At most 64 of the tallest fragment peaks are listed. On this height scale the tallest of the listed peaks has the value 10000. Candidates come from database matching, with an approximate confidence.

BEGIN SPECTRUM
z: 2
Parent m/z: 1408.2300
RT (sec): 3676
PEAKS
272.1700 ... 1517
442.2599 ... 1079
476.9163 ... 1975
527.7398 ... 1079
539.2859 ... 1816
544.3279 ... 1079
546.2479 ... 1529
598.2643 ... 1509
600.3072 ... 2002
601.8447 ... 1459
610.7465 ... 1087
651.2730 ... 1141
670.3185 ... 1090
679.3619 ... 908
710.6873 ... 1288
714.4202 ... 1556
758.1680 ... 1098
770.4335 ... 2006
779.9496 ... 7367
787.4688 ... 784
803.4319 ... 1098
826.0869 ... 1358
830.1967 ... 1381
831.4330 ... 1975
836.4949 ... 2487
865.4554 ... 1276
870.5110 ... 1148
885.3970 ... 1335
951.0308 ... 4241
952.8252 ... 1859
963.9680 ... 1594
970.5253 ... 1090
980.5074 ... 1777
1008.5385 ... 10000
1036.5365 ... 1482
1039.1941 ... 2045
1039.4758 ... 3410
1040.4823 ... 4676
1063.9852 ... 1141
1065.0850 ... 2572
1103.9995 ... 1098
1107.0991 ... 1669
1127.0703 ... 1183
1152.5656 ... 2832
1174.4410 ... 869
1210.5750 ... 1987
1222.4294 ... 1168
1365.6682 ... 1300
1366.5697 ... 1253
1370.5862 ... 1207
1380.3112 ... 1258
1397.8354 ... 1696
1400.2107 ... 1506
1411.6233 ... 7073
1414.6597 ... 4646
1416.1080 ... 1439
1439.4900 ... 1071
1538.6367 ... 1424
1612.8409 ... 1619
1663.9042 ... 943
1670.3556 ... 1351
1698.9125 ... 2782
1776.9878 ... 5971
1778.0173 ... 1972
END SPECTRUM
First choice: LAILASDINNSPNLNILPGGASEGPDPR
Confidence in the match: tentative
Fragment ions: y2 (272.1700), y6 (670.3185), y9 (885.3970), b10-NH3 (1008.5385), y11 (1039.4758), y12 (1152.5656), b16 (1663.9042), b17 (1776.9878)

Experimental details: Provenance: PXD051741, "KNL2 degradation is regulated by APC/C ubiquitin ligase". In terms of species, the sample is from Arabidopsis thaliana. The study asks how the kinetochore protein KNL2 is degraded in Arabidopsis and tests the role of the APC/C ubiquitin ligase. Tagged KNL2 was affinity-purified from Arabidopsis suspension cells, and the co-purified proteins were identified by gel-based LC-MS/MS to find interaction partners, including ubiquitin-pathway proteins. Recorded for this sample: extract: IgG bead affinity purification, in-gel tryptic digest. Cleaved with trypsin. The instrument was maXis.